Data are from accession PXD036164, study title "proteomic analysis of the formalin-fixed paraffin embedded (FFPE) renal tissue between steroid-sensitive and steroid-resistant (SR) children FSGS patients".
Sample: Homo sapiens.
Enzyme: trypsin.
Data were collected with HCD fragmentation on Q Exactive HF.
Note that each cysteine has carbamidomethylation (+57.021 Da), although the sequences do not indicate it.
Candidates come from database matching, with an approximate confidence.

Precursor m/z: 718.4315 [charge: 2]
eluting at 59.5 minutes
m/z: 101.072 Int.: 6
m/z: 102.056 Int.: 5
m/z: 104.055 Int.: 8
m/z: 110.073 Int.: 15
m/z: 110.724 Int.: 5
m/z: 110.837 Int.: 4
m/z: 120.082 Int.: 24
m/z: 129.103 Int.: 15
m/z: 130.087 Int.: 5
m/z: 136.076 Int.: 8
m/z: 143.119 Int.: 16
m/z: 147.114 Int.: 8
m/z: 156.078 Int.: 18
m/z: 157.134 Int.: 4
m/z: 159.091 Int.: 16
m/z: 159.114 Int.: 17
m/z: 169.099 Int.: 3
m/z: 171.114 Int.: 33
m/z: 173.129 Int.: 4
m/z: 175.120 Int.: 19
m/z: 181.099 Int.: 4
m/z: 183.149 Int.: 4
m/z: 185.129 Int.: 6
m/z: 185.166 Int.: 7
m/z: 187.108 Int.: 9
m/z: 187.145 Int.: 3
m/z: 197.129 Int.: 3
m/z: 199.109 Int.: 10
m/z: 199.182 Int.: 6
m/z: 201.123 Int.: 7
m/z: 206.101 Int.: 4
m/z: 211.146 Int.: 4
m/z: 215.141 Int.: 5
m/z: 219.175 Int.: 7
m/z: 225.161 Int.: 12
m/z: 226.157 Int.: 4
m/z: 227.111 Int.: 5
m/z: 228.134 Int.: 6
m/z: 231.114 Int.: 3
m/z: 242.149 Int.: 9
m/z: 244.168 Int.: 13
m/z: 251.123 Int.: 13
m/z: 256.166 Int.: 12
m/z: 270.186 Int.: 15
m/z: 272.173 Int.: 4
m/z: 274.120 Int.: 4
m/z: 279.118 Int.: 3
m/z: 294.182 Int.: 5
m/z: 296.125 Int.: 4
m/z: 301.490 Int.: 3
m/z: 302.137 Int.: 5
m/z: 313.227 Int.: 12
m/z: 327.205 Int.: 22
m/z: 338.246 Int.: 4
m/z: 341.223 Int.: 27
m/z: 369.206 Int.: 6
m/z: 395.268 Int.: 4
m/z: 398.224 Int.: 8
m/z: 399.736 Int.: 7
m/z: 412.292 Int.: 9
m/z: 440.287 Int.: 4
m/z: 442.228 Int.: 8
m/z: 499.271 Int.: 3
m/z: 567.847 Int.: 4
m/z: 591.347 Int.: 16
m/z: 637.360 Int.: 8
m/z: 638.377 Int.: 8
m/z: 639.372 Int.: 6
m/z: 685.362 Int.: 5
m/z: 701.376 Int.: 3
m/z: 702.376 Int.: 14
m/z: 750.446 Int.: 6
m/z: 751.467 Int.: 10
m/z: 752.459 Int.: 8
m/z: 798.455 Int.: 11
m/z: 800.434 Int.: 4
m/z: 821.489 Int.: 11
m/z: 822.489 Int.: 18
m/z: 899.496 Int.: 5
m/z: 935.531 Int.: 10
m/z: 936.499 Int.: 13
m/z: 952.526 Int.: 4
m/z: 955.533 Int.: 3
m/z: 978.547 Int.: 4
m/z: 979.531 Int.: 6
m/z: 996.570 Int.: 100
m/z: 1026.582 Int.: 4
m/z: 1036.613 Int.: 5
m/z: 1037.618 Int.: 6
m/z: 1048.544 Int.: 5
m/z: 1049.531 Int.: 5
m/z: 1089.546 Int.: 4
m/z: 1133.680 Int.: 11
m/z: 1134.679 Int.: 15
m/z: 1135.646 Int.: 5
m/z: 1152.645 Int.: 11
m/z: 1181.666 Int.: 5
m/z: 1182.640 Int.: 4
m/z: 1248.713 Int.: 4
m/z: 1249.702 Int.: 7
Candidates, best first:
#1 VAIGVPTPIINWR | 99%
Calculated mass: 1434.8347 Da
Mass error: +9.6 ppm
Matched intensity: 32%
Bonds covered: 7 of 12
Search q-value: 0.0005
Protein's organism: Homo sapiens
Specificity: one end was not made by the enzyme
Fragment matches:
143.119: a2
159.091: W immonium
171.114: b2
175.120: y1
242.149: internal AIG
341.223: b4
399.736: y6²⁺
412.292: a5
440.287: b5
638.377: b7
798.455: y6
899.496: y7
978.547: y8-H2O
979.531: y8-NH3
996.570: y8
1135.646: y10-NH3
1152.645: y10
1248.713: y11-NH3